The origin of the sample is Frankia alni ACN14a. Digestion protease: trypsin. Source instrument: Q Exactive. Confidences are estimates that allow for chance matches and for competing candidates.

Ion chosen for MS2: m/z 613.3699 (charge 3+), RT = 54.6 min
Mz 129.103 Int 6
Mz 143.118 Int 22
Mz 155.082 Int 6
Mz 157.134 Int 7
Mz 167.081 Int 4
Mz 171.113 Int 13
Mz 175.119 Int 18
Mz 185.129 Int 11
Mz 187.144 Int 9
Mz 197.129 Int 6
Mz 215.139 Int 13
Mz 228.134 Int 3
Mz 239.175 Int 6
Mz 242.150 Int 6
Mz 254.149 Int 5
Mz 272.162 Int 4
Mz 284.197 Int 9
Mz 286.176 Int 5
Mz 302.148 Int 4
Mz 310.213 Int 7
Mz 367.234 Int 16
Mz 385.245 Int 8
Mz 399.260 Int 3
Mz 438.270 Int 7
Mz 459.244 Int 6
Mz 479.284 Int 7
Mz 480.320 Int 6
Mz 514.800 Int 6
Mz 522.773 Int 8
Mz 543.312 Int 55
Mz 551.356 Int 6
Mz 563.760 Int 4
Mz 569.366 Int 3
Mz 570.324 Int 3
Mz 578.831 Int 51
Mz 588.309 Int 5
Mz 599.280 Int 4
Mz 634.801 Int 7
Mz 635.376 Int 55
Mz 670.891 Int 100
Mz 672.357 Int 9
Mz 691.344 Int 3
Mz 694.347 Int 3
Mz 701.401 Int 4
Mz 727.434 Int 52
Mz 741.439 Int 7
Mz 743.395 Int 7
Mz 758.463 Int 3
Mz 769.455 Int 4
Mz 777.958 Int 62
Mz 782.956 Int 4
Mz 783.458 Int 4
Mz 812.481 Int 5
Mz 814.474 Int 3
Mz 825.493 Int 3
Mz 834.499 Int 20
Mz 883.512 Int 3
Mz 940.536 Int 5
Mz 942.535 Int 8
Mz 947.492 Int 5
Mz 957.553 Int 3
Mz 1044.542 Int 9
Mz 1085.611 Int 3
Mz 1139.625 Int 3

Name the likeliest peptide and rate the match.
{"GLLTLALAGAGAAGTVAVRR": "99%"}

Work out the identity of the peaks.
175.12 [y1]; 758.46 [y7]; 957.55 [y10]; 479.28 [y10^2]; 514.80 [y11^2]; 1085.61 [y12]; 543.31 [y12^2]; 578.83 [y13^2]; 635.38 [y14^2]; 670.89 [y15^2]; 727.43 [y16^2]; 777.96 [y17^2]; 834.50 [y18^2]; 171.11 [b2]; 284.20 [b3]; 385.25 [b4]; 569.37 [b6]; 741.44 [y7-17]; 812.48 [y8-17]; 883.51 [y9-17]; 940.54 [y10-17]; 1139.63 [y13-17]; 825.49 [y18-18^2]; 367.23 [b4-18]; 480.32 [b5-18]; 551.36 [b6-18]; 143.12 [a2]; 157.13 [internal-LA-28]; 185.13 [internal-LA]; 187.14 [internal-LT-28]; 197.13 [internal-LT-18]; 215.14 [internal-LT]; 242.15 [internal-LAG]; 254.15 [internal-TVA-18]; 272.16 [internal-TVA]; 286.18 [internal-TLA]; 399.26 [internal-LTLA]